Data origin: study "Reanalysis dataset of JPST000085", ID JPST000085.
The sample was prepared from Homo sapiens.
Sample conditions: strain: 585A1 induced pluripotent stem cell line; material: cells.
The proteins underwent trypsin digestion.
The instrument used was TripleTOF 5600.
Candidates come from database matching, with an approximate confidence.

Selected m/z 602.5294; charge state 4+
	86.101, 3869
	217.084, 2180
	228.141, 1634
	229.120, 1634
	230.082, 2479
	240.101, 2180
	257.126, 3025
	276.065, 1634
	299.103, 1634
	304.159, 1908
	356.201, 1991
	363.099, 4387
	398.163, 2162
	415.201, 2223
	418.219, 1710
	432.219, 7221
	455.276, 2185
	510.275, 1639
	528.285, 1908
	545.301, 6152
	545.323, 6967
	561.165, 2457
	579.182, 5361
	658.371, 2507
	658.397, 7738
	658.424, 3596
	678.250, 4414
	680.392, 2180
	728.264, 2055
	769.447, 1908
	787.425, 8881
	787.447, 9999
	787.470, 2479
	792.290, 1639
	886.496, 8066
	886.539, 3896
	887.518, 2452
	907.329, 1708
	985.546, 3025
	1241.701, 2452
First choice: TDSC[+57.0215]DVNDC[+57.0215]VQQVVELLQER
Probability: 99%
Calculated mass: 2406.0791 Da | Error: +3.9 ppm | Bonds covered: 12 of 19 | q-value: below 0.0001 | Precursor neutral mass: 2406.088 Da | Stretches of unproven order: T1-D2, S3-D5, C9-V10, Q11-V13, E19-R20
Fragment assignments:
m/z 217.084: b2
m/z 229.120: int VE
m/z 257.126: int QQ
m/z 276.065: int C[+57.0215]D
m/z 304.159: y2
m/z 363.099: int DSC[+57.0215]
m/z 415.201: y3-NH3
m/z 432.219: y3
m/z 528.285: y4-NH3
m/z 545.301: y4
m/z 561.165: b5-H2O
m/z 579.182: b5
m/z 658.397: y5
m/z 678.250: b6
m/z 787.425: y6
m/z 792.290: b7
m/z 886.496: y7
m/z 907.329: b8
m/z 1241.701: y10